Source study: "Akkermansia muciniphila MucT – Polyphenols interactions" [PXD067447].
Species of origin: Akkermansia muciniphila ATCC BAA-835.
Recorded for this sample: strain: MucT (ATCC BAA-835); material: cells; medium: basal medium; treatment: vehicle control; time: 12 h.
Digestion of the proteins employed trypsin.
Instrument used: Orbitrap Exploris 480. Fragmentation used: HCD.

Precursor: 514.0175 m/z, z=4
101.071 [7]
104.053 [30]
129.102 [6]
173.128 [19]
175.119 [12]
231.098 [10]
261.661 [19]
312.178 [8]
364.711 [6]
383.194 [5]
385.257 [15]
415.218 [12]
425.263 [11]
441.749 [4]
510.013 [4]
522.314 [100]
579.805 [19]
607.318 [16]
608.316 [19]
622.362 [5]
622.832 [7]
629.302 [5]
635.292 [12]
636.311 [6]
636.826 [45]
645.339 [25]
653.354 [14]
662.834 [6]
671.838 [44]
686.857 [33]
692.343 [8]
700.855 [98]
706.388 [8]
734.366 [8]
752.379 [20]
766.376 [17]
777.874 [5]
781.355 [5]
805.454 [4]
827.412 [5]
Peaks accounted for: 175.119 [y1 +R] | 312.178 [y2 +H] | 425.263 [y3 +L] | 522.314 [y4 +P] | 261.661 [y4++] | 653.354 [y5 +M] | 364.711 [b7++] | 441.749 [b9++ +PG] | 579.805 [b11++ +FE] | 608.316 [b12++ +G] | 636.826 [b13++ +G] | 700.855 [b14++ +Q] | 766.376 [b15++ +M] | 692.343 [b14-NH3++] | 101.071 [imm Q] | 104.053 [imm M]
Best match: RSGGTIRPGFEGGQMPLHR, probability 99%
PTMs: none
Calculated mass: 2052.0436 Da
Error: -1.3 ppm
Cleavages seen: 10 of 18
Protein match: Large ribosomal subunit protein uL15 (rplO, B2UQM8)
Taxon: Akkermansia muciniphila
Order not shown by the fragments: R1-R7, P8-G9, F10-E11